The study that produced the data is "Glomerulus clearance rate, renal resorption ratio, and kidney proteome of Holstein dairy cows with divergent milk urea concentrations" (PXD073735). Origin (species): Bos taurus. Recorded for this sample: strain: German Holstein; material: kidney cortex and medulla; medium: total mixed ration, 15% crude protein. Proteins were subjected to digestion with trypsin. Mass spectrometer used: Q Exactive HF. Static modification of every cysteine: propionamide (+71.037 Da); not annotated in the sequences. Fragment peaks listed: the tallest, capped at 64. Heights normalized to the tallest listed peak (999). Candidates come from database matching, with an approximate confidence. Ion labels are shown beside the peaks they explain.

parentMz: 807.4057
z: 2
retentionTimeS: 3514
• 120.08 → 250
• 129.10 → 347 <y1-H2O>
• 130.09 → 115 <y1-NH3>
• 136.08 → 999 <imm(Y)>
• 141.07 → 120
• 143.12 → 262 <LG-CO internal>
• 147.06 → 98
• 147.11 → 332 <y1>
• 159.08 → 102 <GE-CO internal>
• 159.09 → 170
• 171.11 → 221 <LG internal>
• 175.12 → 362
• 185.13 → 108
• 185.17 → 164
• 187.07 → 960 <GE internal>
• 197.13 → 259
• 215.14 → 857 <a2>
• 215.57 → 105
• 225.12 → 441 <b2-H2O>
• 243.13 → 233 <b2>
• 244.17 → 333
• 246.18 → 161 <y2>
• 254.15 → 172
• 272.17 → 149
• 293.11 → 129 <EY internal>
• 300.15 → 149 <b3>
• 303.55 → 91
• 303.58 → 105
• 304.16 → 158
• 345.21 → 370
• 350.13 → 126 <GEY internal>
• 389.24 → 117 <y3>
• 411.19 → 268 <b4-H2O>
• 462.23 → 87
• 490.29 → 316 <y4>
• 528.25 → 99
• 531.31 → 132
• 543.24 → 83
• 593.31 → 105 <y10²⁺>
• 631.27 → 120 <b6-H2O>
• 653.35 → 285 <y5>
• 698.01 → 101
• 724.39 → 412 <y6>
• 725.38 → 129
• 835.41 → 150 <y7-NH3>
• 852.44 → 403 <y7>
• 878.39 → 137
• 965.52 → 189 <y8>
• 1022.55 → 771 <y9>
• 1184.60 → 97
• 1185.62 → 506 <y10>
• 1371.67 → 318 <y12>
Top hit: ELGEYGLQAYTE[Methyl]VK
Match confidence: strong, 90%
Mods: methylation on E12; Molecular formula: C73H112N16O25; Calculated monoisotopic mass: 1612.7985 Da; Error: -1.0 ppm; Share of listed intensity explained: 71%; Source protein: Aldehyde dehydrogenase, mitochondrial (ALDH2, P20000); Location: 496-509; Taxon: Bos taurus; Precursor neutral mass: 1612.797 Da; Order not shown by the fragments: E1-L2